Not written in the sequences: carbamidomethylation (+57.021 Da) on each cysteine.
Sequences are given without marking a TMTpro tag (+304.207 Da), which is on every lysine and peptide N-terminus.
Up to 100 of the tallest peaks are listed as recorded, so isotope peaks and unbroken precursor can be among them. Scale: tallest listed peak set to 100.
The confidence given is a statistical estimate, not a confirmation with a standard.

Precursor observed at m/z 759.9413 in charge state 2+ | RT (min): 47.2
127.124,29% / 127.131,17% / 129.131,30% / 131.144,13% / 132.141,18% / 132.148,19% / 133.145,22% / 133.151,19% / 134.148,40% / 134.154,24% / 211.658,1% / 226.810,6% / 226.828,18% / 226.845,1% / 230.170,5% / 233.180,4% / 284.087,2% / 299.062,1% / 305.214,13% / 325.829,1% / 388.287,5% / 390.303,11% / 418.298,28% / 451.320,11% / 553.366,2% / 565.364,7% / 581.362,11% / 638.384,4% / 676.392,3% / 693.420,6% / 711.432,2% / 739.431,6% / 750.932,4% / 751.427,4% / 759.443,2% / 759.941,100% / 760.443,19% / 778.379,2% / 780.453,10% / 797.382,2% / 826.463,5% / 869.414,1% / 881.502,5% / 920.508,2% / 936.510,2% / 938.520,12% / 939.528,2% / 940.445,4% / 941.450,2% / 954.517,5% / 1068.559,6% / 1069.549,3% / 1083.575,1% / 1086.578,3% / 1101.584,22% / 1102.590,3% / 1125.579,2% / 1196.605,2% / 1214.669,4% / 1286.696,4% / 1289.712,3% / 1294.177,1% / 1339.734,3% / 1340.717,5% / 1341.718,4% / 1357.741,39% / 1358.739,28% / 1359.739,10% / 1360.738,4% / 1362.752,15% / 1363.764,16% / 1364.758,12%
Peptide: IYGTSQNK (high, 99%)
Modifications: only the fixed ones
Chemical formula: C55[13C]14H113N13[15N]4O20
Backbone bonds with an ion: 7 of 7
Protein's organism: Bdellovibrio bacteriovorus
Measured neutral mass: 1517.868 Da
Fragment ions: prec++ at 759.94, reporter ion at 134.15, reporter ion at 129.13, reporter ion at 127.12, b1 at 418.30, reporter ion at 134.15, reporter ion at 133.15, y7 at 1101.58, reporter ion at 132.15, reporter ion at 133.15, prec++ iso1 at 760.44, reporter ion at 132.14, reporter ion at 127.13, reporter ion at 131.14, cleaved tag at 305.21, y6 at 938.52, a1 at 390.30, b2 at 581.36, y1 at 451.32, y4 at 780.45, y2 at 565.36, b4 at 739.43, b7 at 1068.56, y3 at 693.42, b6 at 954.52, y5 at 881.50, b5 at 826.46, b3 at 638.38, prec-H2O++ at 750.93, prec-H2O++ iso1 at 751.43, y7 iso1 at 1102.59, y3-NH3 at 676.39, b6-H2O at 936.51, y6 iso1 at 939.53, y6-H2O at 920.51, a2 at 553.37, a4 at 711.43, y7-H2O at 1083.58

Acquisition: The sample was obtained from Bdellovibrio bacteriovorus HD100. The sample: strain: HD100 and K-12 MG1655; material: cell pellet; genotype: wild type; medium: Ca/HEPES buffer. Cleavage enzyme: trypsin. Run on Orbitrap Fusion Lumos.